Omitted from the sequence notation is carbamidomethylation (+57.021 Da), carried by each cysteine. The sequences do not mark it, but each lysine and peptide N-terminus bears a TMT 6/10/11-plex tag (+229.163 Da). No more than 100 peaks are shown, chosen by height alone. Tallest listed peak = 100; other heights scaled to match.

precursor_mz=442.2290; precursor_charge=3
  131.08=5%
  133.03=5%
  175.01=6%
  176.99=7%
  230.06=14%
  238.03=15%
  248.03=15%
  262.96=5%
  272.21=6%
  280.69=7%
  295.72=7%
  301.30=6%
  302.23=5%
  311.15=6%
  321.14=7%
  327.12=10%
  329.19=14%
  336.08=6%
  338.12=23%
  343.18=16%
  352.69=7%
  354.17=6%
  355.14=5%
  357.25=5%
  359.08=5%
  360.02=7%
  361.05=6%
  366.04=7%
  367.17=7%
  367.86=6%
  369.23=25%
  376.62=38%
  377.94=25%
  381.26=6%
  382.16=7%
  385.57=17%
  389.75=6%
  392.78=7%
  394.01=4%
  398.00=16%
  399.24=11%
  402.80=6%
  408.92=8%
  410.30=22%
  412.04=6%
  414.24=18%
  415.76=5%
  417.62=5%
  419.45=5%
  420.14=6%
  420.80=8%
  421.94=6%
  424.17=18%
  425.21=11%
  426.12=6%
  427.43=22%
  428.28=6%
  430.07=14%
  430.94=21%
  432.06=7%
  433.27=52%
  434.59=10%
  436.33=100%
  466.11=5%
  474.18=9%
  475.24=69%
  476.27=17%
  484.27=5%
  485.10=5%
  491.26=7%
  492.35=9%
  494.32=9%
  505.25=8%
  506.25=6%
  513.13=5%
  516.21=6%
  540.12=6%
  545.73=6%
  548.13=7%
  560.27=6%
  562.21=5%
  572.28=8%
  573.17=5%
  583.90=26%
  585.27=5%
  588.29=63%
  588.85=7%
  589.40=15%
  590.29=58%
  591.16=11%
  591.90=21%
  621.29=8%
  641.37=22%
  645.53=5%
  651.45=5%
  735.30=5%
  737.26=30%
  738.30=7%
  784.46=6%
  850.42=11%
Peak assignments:
y1 +R	175.01
y2 +Y	338.12
y4 +DH	590.29
y5 +F	737.26
y5++	369.23
b3 +MNI	588.29
b4 +F	735.30
b6++ +DH	494.32
y2-NH3	321.14
a3	560.27
y3 or b2	475.24
y6 or b5	850.42
prec-H2O+++	436.33
y4 isotope	591.16
y5 isotope	738.30
Top hit: MNIFDHYR - 0.99
Modified residues: only the fixed ones
Theoretical neutral mass: 1323.6597 Da
Precursor mass error: +4.1 ppm
Intensity explained: 34%
Cleavages seen: 4 of 7
Species: Escherichia coli

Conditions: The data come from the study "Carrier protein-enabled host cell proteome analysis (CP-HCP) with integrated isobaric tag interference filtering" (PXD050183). Taxonomy: Escherichia coli. The sample: strain: DH5-alpha; material: cell lysate digest; medium: LB broth. Digestion: trypsin. MS2 spectra: CID, acquired on Orbitrap Fusion. Fragment m/z values are accurate only to about 0.5.